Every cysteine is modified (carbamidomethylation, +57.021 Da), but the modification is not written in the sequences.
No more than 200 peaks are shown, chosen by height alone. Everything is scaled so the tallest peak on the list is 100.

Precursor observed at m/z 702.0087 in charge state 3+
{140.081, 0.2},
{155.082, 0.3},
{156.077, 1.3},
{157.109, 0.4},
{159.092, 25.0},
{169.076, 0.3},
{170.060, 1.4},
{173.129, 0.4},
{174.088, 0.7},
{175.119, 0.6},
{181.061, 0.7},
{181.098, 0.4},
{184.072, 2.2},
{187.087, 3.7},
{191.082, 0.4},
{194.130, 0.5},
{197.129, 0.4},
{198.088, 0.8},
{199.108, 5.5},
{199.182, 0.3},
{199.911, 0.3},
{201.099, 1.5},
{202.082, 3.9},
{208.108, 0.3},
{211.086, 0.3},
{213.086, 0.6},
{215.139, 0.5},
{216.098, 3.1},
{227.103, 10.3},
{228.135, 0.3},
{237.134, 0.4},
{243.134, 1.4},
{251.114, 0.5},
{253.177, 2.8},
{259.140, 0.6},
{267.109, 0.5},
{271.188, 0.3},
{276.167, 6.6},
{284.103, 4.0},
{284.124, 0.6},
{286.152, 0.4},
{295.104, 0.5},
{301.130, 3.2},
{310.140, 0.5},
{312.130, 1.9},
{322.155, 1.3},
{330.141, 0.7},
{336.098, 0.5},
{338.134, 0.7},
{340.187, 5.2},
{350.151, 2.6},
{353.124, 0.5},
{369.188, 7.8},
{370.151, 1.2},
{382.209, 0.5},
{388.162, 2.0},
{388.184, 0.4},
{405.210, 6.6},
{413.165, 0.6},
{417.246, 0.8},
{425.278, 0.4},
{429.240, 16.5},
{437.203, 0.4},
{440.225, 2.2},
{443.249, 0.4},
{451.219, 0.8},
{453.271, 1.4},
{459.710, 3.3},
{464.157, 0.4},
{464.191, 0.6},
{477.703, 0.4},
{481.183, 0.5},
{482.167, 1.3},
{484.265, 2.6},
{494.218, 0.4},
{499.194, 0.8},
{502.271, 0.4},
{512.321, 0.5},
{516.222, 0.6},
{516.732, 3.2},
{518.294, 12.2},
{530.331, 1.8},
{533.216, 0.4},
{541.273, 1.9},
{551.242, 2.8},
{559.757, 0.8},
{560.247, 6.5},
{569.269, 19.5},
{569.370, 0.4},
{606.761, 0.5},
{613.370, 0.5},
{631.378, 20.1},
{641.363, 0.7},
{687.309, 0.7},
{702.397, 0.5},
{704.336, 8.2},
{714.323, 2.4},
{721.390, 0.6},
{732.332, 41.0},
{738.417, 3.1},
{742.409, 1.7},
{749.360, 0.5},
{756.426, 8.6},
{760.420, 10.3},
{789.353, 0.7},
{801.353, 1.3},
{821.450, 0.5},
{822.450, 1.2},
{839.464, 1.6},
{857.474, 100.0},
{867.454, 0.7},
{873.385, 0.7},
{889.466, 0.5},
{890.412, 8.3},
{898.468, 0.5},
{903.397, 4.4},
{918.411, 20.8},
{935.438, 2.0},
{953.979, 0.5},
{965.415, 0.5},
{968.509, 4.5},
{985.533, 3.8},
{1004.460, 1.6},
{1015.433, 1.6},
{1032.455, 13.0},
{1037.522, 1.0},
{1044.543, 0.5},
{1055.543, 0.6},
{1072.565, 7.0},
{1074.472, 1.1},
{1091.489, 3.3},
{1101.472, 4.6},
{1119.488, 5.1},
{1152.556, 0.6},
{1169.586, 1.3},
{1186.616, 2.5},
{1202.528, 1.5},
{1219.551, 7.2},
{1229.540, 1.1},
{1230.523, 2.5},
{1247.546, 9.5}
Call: RPDAEYWNSQPEILERT
Certainty: 99%
Formula: C92H138N26O31
Mass error: +1.0 ppm
Explained intensity: 87%
Bond coverage: 13 of 16
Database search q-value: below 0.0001
Observed mass: 2103.004 Da
Order not fixed by the main ion series: R1-D3, R16-T17
Annotation:
* 276.167 = y(2) +RT
* 405.210 = y(3) +E
* 518.294 = y(4) +L
* 631.378 = y(5) +I
* 760.420 = y(6) +E
* 857.474 = y(7) +P
* 429.240 = y(7)++
* 985.533 = y(8) +Q
* 1072.565 = y(9) +S
* 1186.616 = y(10) +N
* 369.188 = b(3) +RPD
* 440.225 = b(4) +A
* 569.269 = b(5) +E
* 732.332 = b(6) +Y
* 918.411 = b(7) +W
* 459.710 = b(7)++
* 1032.455 = b(8) +N
* 516.732 = b(8)++
* 1119.488 = b(9) +S
* 560.247 = b(9)++
* 1247.546 = b(10) +Q
* 259.140 = y(2)-NH3
* 388.184 = y(3)-NH3
* 613.370 = y(5)-H2O
* 742.409 = y(6)-H2O
* 839.464 = y(7)-H2O
* 968.509 = y(8)-NH3
* 484.265 = y(8)-H2O++
* 1055.543 = y(9)-NH3
* 1169.586 = y(10)-NH3
* 237.134 = b(2)-NH3
* 714.323 = b(6)-H2O
* 1015.433 = b(8)-NH3
* 1101.472 = b(9)-H2O
* 551.242 = b(9)-H2O++
* 1229.540 = b(10)-H2O
* 1230.523 = b(10)-NH3
* 541.273 = a(5)
* 704.336 = a(6)
* 890.412 = a(7)
* 1004.460 = a(8)
* 1091.489 = a(9)
* 1219.551 = a(10)
* 174.088 = int. NS-CO
* 184.072 = int. NS-H2O
* 198.088 = int. SQ-H2O
* 199.108 = int. PE-CO
* 202.082 = int. NS
* 213.086 = int. PD
* 215.139 = int. EI-CO
* 216.098 = int. SQ
* 227.103 = int. PE
* 243.134 = int. EI
* 284.124 = int. PDA
* 286.152 = int. ER
* 301.130 = int. WN
* 312.130 = int. NSQ-H2O
* 322.155 = int. YW-CO
* 330.141 = int. NSQ
* 340.187 = int. PEI
* 350.151 = int. YW
* 370.151 = int. WNS-H2O
* 388.162 = int. WNS
* 413.165 = int. PDAE
* 453.271 = int. PEIL
* 464.191 = int. YWN
* 512.321 = int. ILER
* 516.222 = int. WNSQ
* 738.417 = int. PEILER
* 159.092 = immonium W

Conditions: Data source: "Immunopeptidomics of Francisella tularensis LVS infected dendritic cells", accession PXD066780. The study identifies MHC class II peptides from Francisella tularensis presented by mouse bone marrow-derived dendritic cells infected with the LVS strain or its dsbA deletion mutant, with lipopolysaccharide-stimulated uninfected cells as controls. It also compares the proteomes of in vitro cultured LVS and LVS dsbA mutant bacteria by label-free quantitation. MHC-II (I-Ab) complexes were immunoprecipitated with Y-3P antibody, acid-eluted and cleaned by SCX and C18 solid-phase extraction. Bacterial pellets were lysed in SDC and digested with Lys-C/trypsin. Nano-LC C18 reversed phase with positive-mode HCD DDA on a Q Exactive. The peptides were not produced by a protease digestion step. The mass spectrometer used for acquisition was Q Exactive.